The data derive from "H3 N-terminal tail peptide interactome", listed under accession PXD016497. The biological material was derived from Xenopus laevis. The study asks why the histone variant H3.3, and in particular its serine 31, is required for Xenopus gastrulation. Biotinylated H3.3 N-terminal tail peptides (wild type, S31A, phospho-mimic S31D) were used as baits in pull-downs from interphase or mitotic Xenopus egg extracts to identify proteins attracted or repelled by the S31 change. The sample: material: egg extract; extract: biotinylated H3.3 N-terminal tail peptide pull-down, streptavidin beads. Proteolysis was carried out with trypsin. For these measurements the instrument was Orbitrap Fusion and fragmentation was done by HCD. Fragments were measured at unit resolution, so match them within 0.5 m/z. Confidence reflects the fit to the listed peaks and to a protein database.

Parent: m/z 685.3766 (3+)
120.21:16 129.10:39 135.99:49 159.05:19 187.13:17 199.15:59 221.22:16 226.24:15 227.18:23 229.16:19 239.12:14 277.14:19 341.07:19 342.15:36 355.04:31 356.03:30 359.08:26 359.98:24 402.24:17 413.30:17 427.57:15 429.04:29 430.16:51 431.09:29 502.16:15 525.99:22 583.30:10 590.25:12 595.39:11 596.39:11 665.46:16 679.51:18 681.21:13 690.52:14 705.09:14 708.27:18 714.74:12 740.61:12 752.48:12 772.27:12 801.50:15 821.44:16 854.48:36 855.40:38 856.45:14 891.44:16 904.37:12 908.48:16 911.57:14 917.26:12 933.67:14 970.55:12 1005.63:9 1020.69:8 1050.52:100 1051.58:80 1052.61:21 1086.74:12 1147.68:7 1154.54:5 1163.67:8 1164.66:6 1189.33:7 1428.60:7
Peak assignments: 129.10 -> y1-H2O, 135.99 -> Y immonium, 199.15 -> a2, 227.18 -> b2, 342.15 -> b3, 413.30 -> b4, 525.99 -> y9²⁺, 679.51 -> prec-H2O³⁺, 714.74 -> y12²⁺, 772.27 -> y13²⁺, 821.44 -> y14²⁺, 854.48 -> y7, 891.44 -> b8, 1050.52 -> y9, 1051.58 -> y9 iso1, 1163.67 -> y10, 1164.66 -> y10 iso1
Ranking: {"LLDAVDTYIPVPPRELDK": "99%"}
Precursor error: -0.8 ppm | Cleavages seen: 8 of 17 | Source protein: Elongation factor Tu (LOC108704215, A0A8J1LYE7) | Location: 239-256 | Species: Xenopus laevis | Measured neutral mass: 2053.108 Da | Order not shown by the fragments: T7-Y8, P10-V11, P12-K18